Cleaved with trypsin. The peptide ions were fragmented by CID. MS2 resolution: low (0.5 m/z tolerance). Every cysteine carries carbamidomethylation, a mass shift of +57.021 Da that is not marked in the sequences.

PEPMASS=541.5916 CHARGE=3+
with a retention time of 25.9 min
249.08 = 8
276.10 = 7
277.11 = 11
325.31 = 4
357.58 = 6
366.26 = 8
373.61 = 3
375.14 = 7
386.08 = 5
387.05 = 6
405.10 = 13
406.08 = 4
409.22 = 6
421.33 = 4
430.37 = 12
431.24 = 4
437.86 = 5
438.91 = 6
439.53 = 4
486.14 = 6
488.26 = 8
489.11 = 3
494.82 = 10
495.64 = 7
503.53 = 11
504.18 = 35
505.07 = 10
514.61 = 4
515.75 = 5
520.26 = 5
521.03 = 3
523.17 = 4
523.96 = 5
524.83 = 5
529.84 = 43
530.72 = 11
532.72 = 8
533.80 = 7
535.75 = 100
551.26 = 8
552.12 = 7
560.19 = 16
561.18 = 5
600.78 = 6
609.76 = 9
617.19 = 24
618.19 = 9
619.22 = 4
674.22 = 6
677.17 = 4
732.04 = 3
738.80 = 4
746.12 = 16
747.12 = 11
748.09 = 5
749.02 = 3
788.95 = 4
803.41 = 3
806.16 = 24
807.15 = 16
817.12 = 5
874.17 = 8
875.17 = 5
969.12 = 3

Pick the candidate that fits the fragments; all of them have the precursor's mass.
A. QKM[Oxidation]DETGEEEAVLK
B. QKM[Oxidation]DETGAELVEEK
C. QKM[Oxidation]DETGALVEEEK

Answer: B, QKM[Oxidation]DETGAELVEEK. Matching b and y ions: 12 for A, 21 for B and 19 for C.

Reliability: almost certain, 99%
Peak assignments:
- y2, 276.10
- b3-H2O, 386.08
- y3, 405.10
- y3 isotope, 406.08
- y7++, 409.22
- y4-H2O, 486.14
- y9++, 488.26
- b9-H2O++, 494.82
- b9++, 503.53
- y4, 504.18
- y4 isotope, 505.07
- prec-H2O+++, 535.75
- b10++, 560.19
- b11++, 609.76
- y5, 617.19
- y5 isotope, 618.19
- b12++, 674.22
- y6, 746.12
- b7, 806.16
- b7 isotope, 807.15
- y8, 874.17
- y8 isotope, 875.17